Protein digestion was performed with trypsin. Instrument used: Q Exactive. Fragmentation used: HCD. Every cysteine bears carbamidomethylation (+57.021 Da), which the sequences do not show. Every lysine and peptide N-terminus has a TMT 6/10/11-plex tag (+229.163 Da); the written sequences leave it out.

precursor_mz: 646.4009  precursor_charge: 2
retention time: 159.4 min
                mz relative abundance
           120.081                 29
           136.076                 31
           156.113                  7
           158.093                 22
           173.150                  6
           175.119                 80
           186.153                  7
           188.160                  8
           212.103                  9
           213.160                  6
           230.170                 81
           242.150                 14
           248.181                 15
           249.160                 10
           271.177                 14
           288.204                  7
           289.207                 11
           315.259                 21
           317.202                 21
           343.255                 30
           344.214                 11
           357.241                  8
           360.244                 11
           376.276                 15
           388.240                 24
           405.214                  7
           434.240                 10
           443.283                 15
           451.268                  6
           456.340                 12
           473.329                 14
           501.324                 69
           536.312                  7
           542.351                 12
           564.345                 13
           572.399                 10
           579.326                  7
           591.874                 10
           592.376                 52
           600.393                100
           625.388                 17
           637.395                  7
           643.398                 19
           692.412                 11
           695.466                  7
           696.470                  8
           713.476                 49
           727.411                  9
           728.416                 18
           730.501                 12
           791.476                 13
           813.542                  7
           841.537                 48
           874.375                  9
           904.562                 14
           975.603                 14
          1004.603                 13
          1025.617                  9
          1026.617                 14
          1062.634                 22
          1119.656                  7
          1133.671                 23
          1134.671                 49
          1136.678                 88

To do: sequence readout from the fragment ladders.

The precursor is at m/z 646.4009, its charge is 2+, and its neutral mass is 1290.787 Da.

For the y series, read from the C-terminus and start from water plus a proton (19.018):
y1 175.119: +156.101 = R
y2 288.204: +113.085 = L/I
y3 451.268: +163.064 = Y
y4 579.326: +128.058 = Q
y5 692.412: +113.086 = L/I
y6 791.476: +99.064 = V
y7 904.562: +113.086 = L/I
y8 975.603: +71.041 = A
The whole peptide (MH+) lies 316.19 above the last y ion, matching S with the terminal +229.16

b ions: N-terminus first, starting mass one proton (1.007):
b1 317.202: +316.195 = S with the terminal +229.16
b2 388.240: +71.038 = A
b3 501.324: +113.084 = L/I
b4 600.393: +99.069 = V
b5 713.476: +113.083 = L/I
b6 841.537: +128.061 = Q
b7 1004.603: +163.066 = Y
Step from the final b ion to the whole peptide (MH+ - H2O): 269.18 = a gap, perhaps L/I + R

Matched to SALVLQYLR, 1290.786 Da calc. The ladders do not distinguish L from I.

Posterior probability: 99%
Fragment matches: y1 at 175.12; y2 at 288.20; y3 at 451.27; y4 at 579.33; y5 at 692.41; y6 at 791.48; y7 at 904.56; y8 at 975.60; b1 at 317.20; b2 at 388.24; b3 at 501.32; b4 at 600.39; b5 at 713.48; b6 at 841.54; b7 at 1004.60; y1-NH3 at 158.09; y2-NH3 at 271.18; y3-NH3 at 434.24; b5-H2O at 695.47; a1 at 289.21; a2 at 360.24; a3 at 473.33; a4 at 572.40; a6 at 813.54; parent-H2O 2+ at 637.40; int. LV at 213.16; int. LQ at 242.15; int. LQY at 405.21; immonium Y at 136.08; whole tag at 230.17